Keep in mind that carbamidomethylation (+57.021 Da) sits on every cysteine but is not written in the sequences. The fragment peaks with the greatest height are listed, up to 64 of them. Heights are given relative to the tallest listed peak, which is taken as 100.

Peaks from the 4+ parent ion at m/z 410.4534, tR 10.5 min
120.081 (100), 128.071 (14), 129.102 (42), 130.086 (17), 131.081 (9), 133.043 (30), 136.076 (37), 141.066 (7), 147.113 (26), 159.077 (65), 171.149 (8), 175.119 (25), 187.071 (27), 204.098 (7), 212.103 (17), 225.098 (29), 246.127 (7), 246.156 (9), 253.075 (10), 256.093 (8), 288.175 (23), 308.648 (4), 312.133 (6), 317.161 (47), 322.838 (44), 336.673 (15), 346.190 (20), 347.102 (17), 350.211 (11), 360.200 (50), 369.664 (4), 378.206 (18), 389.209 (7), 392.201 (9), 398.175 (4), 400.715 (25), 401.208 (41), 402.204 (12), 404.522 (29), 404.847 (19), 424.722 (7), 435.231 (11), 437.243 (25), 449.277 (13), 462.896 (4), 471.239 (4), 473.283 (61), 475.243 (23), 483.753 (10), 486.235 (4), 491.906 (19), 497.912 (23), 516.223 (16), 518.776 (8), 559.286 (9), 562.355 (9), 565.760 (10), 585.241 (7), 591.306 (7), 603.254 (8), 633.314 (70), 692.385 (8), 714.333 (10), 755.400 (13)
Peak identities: 147.113 -> y1 +K, 449.277 -> y4 +SSK, 562.355 -> y5 +I, 350.211 -> y6^2 +H, 437.243 -> y8^2 +SS, 518.776 -> y9^2 +Y, 346.190 -> y9^3, 497.912 -> y14^3, 516.223 -> b5, 603.254 -> b6 +S, 129.102 -> y1-18, 130.086 -> y1-17, 585.241 -> b6-18, 312.133 -> internal-SHS, 120.081 -> Imm-F, 136.076 -> Imm-Y
Best hit: FSHSGSYSSHISSKK [very strong, 99%]
Precursor mass error: +2.9 ppm
Matched intensity: 29%
Neutral mass: 1637.784 Da
Order not fixed by the main ion series: S2-G5, S12-K14

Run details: Biological source: Homo sapiens. Recorded for this sample: strain: U2OS; treatment: hydroxyurea; time: 2 h; extract: His10-SUMO-2 conjugate purification (denaturing). Digestion protease: trypsin. Fragmentation mode: HCD.